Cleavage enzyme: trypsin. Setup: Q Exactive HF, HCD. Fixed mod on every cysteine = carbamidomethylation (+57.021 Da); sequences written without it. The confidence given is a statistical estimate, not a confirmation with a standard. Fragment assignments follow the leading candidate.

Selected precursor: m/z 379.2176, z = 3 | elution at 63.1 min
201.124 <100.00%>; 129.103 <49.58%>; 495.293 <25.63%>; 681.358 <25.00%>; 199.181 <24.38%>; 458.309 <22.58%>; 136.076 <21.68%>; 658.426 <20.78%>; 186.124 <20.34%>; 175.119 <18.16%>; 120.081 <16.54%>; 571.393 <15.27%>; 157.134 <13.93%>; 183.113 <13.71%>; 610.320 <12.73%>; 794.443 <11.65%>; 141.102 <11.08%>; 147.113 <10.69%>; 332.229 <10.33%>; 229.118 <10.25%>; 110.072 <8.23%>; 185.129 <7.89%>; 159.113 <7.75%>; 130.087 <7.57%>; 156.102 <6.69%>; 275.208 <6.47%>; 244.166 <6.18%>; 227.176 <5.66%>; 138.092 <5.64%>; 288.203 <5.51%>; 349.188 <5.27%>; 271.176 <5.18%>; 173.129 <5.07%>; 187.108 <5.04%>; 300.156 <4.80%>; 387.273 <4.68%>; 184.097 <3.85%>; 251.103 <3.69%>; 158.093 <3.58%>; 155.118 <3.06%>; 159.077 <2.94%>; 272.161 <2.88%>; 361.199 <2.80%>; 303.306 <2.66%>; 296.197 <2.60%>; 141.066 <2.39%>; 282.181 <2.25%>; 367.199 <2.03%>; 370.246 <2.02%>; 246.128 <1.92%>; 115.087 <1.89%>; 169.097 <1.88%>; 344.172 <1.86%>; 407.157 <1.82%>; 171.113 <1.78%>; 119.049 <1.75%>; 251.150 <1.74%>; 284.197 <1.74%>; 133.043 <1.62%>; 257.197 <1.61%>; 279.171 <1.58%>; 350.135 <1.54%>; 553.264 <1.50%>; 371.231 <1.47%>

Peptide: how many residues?
10 amino acid residues.

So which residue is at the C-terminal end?
Lysine, K.

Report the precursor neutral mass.
Multiplying (m/z − 1.00728) by 3 gives a neutral mass of 1134.631 Da.

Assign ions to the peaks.
y(1)-H2O	129.103
y(1)-NH3	130.087
imm(Y)	136.076
y(1)	147.113
a(2)	201.124
b(2)	229.118
y(2)-H2O	257.197
y(2)	275.208
int. LAD	300.156
y(3)	332.229
int. YGK	349.188
int. ADY	350.135
int. ADYG	407.157
y(4)	495.293
y(5)	610.320
y(6)	681.358
y(7)	794.443

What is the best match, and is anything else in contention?
DLILADYGKK
Certainty: almost certain, 99%